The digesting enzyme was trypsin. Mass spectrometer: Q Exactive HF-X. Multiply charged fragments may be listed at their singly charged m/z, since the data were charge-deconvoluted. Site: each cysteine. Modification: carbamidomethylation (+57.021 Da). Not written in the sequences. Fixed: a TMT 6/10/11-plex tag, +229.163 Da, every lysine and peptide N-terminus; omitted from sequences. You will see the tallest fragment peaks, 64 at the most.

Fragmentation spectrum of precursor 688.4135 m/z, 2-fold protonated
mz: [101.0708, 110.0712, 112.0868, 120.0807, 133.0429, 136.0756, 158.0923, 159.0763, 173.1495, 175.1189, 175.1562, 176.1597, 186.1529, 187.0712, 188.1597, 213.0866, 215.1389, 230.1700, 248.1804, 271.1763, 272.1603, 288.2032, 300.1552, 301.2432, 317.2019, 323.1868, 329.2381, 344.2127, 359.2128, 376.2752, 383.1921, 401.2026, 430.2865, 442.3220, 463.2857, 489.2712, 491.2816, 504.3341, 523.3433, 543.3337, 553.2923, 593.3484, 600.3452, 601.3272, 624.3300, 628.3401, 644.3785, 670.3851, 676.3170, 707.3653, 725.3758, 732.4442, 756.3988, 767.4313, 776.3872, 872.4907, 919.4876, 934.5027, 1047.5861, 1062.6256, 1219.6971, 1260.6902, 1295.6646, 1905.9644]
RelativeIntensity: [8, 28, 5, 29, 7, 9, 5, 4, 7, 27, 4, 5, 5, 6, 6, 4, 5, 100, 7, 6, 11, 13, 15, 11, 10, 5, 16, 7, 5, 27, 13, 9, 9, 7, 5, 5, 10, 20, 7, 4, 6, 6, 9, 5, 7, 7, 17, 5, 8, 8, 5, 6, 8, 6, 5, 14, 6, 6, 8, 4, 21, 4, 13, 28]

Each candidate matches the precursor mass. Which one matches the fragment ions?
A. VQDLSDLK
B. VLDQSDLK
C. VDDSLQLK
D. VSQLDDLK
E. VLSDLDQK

The answer is E. Totals of matched b and y ions: 3 for A, 5 for B, 3 for C, 3 for D and 9 for E.

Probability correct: 0.98
Assignments:
y1: 376.2752
y2: 504.3341
y4: 732.4442
y6: 934.5027
y7: 1047.5861
b1: 329.2381
b2: 442.3220
b4: 644.3785
b6: 872.4907
a1: 301.2432
imm. Q: 101.0708
cleaved tag: 230.1700